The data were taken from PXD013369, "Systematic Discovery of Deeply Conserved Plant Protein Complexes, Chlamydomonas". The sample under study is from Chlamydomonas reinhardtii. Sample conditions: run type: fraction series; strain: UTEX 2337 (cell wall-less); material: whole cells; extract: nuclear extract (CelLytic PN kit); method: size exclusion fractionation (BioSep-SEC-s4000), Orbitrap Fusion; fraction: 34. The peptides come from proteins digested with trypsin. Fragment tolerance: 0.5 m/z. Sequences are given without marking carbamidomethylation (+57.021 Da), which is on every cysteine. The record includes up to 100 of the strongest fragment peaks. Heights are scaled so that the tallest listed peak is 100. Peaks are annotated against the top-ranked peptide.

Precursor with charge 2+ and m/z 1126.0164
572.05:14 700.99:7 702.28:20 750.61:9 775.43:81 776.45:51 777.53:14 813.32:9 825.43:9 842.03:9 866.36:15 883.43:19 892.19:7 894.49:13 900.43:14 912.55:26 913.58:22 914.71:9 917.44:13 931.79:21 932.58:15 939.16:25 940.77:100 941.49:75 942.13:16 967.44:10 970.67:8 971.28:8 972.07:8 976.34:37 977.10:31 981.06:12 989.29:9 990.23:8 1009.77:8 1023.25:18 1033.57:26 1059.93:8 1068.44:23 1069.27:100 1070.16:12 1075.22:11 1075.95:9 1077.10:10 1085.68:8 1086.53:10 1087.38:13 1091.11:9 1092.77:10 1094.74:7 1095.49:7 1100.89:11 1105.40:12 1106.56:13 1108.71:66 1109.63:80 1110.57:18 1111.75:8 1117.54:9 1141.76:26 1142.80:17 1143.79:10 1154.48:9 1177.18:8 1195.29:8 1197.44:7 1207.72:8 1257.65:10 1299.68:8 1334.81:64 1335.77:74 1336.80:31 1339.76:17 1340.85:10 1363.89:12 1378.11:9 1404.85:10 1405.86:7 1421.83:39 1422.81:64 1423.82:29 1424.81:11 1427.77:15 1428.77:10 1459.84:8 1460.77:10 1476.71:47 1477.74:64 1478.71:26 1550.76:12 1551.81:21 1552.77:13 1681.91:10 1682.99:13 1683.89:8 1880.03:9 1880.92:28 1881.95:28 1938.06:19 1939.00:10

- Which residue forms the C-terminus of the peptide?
  K = lysine.

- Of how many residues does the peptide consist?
  Peptide length = 21 residues.

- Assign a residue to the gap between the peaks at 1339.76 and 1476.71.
  Measured gap 136.95 versus residue mass 137.06: a match to histidine (H).

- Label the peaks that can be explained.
  - 775.43: y7
- 776.45: y7 iso1
- 813.32: b8-NH3
- 892.19: y16++
- 894.49: y8-H2O
- 900.43: b9-NH3
- 912.55: y8
- 917.44: b9
- 940.77: y17++
- 976.34: y18++
- 1108.71: y10
- 1334.81: y12
- 1339.76: b13
- 1340.85: b13 iso1
- 1421.83: y13
- 1459.84: b14-NH3
- 1476.71: b14
- 1550.76: y14
- 1681.91: y15
- 1880.03: y17

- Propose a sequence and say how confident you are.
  {"DANAPTMESPEPVHPSFEAPK": 0.99}

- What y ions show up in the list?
  y7, y8, y10, y12, y13, y14, y15, y16, y17 and y18.

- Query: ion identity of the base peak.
  The peak at m/z 940.77 is assigned to y17++, which represents the last 17 residues (PTMESPEPVHPSFEAPK), charge 2+.

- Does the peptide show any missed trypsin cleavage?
  No missed cleavages.

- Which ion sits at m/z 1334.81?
  m/z 1334.81 is labelled y12, which refers to the last 12 residues (PEPVHPSFEAPK), charge 1+.